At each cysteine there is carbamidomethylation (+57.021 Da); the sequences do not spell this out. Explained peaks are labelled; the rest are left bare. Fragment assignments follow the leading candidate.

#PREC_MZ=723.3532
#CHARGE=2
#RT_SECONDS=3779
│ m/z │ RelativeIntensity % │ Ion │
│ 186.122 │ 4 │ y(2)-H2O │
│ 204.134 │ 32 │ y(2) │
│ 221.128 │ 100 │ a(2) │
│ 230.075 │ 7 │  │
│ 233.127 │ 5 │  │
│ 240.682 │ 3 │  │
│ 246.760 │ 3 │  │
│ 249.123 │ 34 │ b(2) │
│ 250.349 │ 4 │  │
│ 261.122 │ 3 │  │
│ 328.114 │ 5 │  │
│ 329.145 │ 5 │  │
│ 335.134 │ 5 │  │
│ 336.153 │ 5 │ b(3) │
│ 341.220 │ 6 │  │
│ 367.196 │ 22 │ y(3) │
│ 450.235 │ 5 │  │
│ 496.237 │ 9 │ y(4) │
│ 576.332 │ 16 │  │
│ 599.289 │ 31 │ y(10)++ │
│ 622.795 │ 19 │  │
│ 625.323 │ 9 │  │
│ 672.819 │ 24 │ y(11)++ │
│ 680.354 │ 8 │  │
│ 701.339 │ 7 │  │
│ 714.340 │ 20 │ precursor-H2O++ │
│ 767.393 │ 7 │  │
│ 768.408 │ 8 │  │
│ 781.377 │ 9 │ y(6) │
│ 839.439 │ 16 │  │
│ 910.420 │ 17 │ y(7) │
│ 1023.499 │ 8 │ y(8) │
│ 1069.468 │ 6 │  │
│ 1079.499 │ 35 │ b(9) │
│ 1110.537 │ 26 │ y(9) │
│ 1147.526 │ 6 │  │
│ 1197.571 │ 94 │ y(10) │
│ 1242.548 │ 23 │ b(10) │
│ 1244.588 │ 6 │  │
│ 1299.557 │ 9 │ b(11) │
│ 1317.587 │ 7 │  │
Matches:
1. TFSSIEREEYGK, 0.99
Modifications: none
Formula: C63H96N16O23
Precursor error: +5.8 ppm
Explained intensity: 75%
Backbone bonds with an ion: 10 of 11
Observed mass: 1444.692 Da
Order not shown by the fragments: R7-E8

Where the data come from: The biological material was derived from Homo sapiens. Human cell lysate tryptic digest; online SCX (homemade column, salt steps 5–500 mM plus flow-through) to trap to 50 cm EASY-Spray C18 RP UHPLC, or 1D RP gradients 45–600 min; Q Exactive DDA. Conditions of this sample: material: cell lysate tryptic digest; method: 1D RP UHPLC-MS/MS, 480 min gradient. Fragmentation method: HCD.